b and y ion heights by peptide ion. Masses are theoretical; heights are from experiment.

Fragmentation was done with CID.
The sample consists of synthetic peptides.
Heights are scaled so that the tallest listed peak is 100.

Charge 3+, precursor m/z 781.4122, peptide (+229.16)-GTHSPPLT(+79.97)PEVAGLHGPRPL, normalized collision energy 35
306.6688 (1%) b_4^2, 338.6981 (1%) y_6^2, 355.1952 (2%) b_5^2, 388.2393 (3%) b_2, 403.7216 (1%) b_6^2,
423.7509 (1%) y_8^2, 459.2694 (1%) y_9^2, 460.2636 (3%) b_7^2, 482.3085 (3%) y_4, 508.8036 (3%) y_10^2,
525.2983 (1%) b_3, 539.3300 (13%) y_5, 550.7706 (2%) b_8^2, 612.3303 (8%) b_4, 621.8513 (22%) y_12^2,
663.8182 (5%) b_10^2, 676.3889 (12%) y_6, 712.3583 (6%) y_13^2, 713.3525 (3%) b_11^2, 748.8710 (100%) b_12^2,
768.9003 (5%) y_14^2, 789.4730 (2%) y_7, 817.4267 (5%) y_15^2, 833.9238 (2%) b_14^2, 846.4944 (10%) y_8,
865.9531 (28%) y_16^2, 902.4532 (9%) b_15^2, 909.4691 (4%) y_17^2, 917.5316 (7%) y_9, 919.5199 (3%) b_7,
930.9640 (2%) b_16^2, 977.9986 (11%) y_18^2, 1016.6000 (3%) y_10, 1057.5409 (3%) b_18^2, 1100.5339 (1%) b_8,
1145.6426 (1%) y_11, 1242.6953 (10%) y_12, 1423.7094 (2%) y_13

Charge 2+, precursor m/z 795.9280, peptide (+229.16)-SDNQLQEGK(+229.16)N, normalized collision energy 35
317.2022 (1%) b_1, 432.2292 (9%) b_2, 490.3187 (1%) y_2, 523.2956 (1%) y_7^2, 546.2721 (2%) b_3,
547.3401 (7%) y_3, 580.3171 (1%) y_8^2, 637.8306 (1%) y_9^2, 674.3307 (4%) b_4, 676.3827 (3%) y_4,
729.9013 (13%) b_9^2, 787.4147 (100%) b_5, 804.4413 (1%) y_5, 915.4733 (4%) b_6, 917.5254 (2%) y_6,
1044.5159 (7%) b_7, 1045.5840 (3%) y_7, 1101.5374 (1%) b_8, 1159.6268 (7%) y_8, 1274.6538 (1%) y_9

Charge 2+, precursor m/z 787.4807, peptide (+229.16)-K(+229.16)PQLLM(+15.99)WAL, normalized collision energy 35
463.3154 (5%) b_4^2, 519.8574 (25%) b_5^2, 536.2537 (8%) y_4, 587.4281 (27%) b_1, 593.3751 (55%) b_6^2,
686.4148 (60%) b_7^2, 721.9333 (100%) b_8^2, 812.5394 (2%) b_3, 925.6235 (5%) b_4, 987.5332 (18%) y_8,
1038.7075 (12%) b_5, 1185.7429 (5%) b_6

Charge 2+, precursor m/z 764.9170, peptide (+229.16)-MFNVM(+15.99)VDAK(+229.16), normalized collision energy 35
447.3128 (100%) y_2, 562.3398 (10%) y_3, 622.3220 (10%) b_3, 721.3904 (20%) b_4, 1082.5212 (60%) b_7,
1168.6234 (10%) y_8

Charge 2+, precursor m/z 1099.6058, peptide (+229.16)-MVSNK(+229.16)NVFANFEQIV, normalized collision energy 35
361.2107 (1%) b_1, 460.2791 (1%) b_2, 616.3653 (3%) b_7^2, 689.8995 (6%) b_8^2, 725.4180 (6%) b_9^2,
782.4395 (16%) b_10^2, 855.9737 (14%) b_11^2, 869.9699 (2%) y_13^2, 920.4950 (37%) b_12^2, 967.4883 (1%) y_8,
984.5243 (100%) b_13^2, 1018.6119 (9%) b_5, 1041.0663 (30%) b_14^2, 1132.6549 (3%) b_6, 1231.7233 (8%) b_7,
1378.7917 (6%) b_8, 1449.8289 (4%) b_9, 1563.8717 (2%) b_10, 1710.9402 (1%) b_11, 1738.9325 (1%) y_13,
1839.9828 (2%) b_12

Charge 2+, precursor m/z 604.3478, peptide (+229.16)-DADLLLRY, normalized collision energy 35
338.1823 (3%) y_2, 345.1971 (14%) b_1, 416.2343 (6%) b_2, 451.2664 (3%) y_3, 513.8109 (62%) b_7^2,
531.2612 (100%) b_3, 564.3504 (4%) y_4, 644.3453 (17%) b_4, 677.4344 (89%) y_5, 757.4293 (35%) b_5,
792.4614 (4%) y_6, 863.4985 (17%) y_7, 870.5134 (17%) b_6

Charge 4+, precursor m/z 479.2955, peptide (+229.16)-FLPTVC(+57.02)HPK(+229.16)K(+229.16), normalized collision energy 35
323.2199 (3%) y_4^3, 367.2704 (3%) y_2^2, 376.2757 (11%) y_1, 377.2386 (3%) b_1, 409.5863 (2%) y_6^3,
415.7968 (100%) y_3^2, 443.2689 (1%) y_7^3, 484.3263 (6%) y_4^2, 490.3227 (6%) b_2, 513.6354 (3%) b_9^3,
542.7942 (5%) b_7^2, 564.3416 (24%) y_5^2, 587.3754 (4%) b_3, 591.3206 (1%) b_8^2, 613.8758 (6%) y_6^2,
664.3997 (2%) y_7^2, 688.4232 (6%) b_4, 712.9260 (1%) y_8^2, 769.4681 (2%) y_9^2, 787.4915 (7%) b_5,
947.5222 (6%) b_6

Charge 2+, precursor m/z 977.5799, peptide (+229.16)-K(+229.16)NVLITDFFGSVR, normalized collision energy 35
418.2408 (3%) y_4, 564.3813 (2%) b_6^2, 565.3093 (3%) y_5, 587.4281 (13%) b_1, 621.8947 (26%) b_7^2,
695.4290 (17%) b_8^2, 701.4710 (15%) b_2, 712.3777 (100%) y_6, 768.9631 (4%) b_9^2, 797.4739 (8%) b_10^2,
800.5394 (16%) b_3, 827.4046 (8%) y_7, 840.9899 (9%) b_11^2, 890.5241 (6%) b_12^2, 913.6235 (23%) b_4,
928.4523 (18%) y_8, 1026.7075 (16%) b_5, 1041.5364 (10%) y_9, 1127.7552 (5%) b_6, 1154.6205 (12%) y_10,
1242.7822 (77%) b_7, 1253.6888 (5%) y_11, 1367.7318 (14%) y_12, 1389.8506 (4%) b_8, 1536.9191 (2%) b_9,
1680.9725 (1%) b_11, 1780.0409 (6%) b_12

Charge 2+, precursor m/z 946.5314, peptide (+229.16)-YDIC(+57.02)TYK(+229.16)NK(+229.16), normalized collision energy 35
376.2757 (13%) y_1, 393.2336 (12%) b_1, 490.3187 (9%) y_2, 505.8236 (2%) y_4^2, 508.2605 (89%) b_2,
556.3474 (3%) y_5^2, 621.3445 (21%) b_3, 636.3627 (7%) y_6^2, 692.9048 (100%) y_7^2, 701.8757 (11%) b_7^2,
750.4183 (14%) y_8^2, 758.8972 (11%) b_8^2, 781.3752 (11%) b_4, 847.5765 (24%) y_3, 882.4229 (17%) b_5,
1010.6399 (20%) y_4, 1045.4862 (11%) b_6, 1111.6876 (20%) y_5, 1271.7183 (40%) y_6, 1384.8022 (74%) y_7,
1402.7441 (17%) b_7, 1499.8292 (20%) y_8, 1516.7870 (15%) b_8

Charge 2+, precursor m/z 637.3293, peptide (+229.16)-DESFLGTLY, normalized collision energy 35
295.1652 (47%) y_2, 453.2344 (18%) y_4, 474.2397 (12%) b_2, 566.3184 (35%) y_5, 708.3402 (29%) b_4,
821.4243 (41%) b_5, 878.4457 (18%) b_6, 979.4934 (100%) b_7, 1092.5775 (12%) b_8

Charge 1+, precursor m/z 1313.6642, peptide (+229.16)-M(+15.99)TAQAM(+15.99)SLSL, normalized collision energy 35
377.2056 (1%) b_1, 478.2533 (3%) b_2, 549.2904 (10%) b_3, 677.3490 (26%) b_4, 748.3861 (31%) b_5,
765.3811 (2%) y_7, 836.4182 (3%) y_8, 895.4215 (28%) b_6, 937.4659 (3%) y_9, 982.4535 (26%) b_7,
1095.5376 (100%) b_8, 1182.5696 (71%) b_9

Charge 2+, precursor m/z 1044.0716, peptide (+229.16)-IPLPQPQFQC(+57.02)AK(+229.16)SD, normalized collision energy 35
343.2543 (27%) b_1, 440.3070 (5%) b_2, 553.3911 (25%) b_3, 578.3347 (6%) y_3, 606.7977 (2%) y_8^2,
649.3718 (4%) y_4, 650.4438 (2%) b_4, 655.3240 (39%) y_9^2, 767.8797 (73%) y_11^2, 778.5024 (21%) b_5,
809.4025 (9%) y_5, 824.4218 (17%) y_12^2, 872.9481 (81%) y_13^2, 875.5552 (1%) b_6, 934.0369 (18%) b_12^2,
937.4611 (15%) y_6, 977.5529 (15%) b_13^2, 1003.6138 (8%) b_7, 1084.5294 (10%) y_7, 1150.6823 (4%) b_8,
1212.5880 (3%) y_8, 1278.7407 (4%) b_9, 1309.6407 (65%) y_9, 1437.6993 (3%) y_10, 1438.7714 (3%) b_10,
1509.8086 (4%) b_11, 1534.7522 (58%) y_11, 1647.8362 (4%) y_12, 1744.8889 (100%) y_13

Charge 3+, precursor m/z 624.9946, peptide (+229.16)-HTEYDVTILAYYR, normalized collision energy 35
299.1633 (2%) b_3^2, 338.1823 (12%) y_2, 343.1870 (5%) y_5^2, 367.2291 (2%) b_1, 380.6950 (5%) b_4^2,
399.7291 (2%) y_6^2, 438.2085 (56%) b_5^2, 450.2529 (5%) y_7^2, 487.7427 (28%) b_6^2, 499.7871 (5%) y_8^2,
501.2456 (53%) y_3, 538.2665 (70%) b_7^2, 557.3006 (7%) y_9^2, 572.2827 (95%) y_4, 594.8085 (53%) b_8^2,
597.3194 (44%) b_3, 638.8323 (2%) y_10^2, 651.3506 (77%) b_9^2, 685.3668 (100%) y_5, 686.8691 (86%) b_10^2,
760.3827 (5%) b_4, 768.4008 (14%) b_11^2, 798.4509 (21%) y_6, 849.9325 (7%) b_12^2, 875.4097 (12%) b_5,
899.4985 (26%) y_7, 974.4781 (9%) b_6, 998.5670 (5%) y_8, 1075.5258 (7%) b_7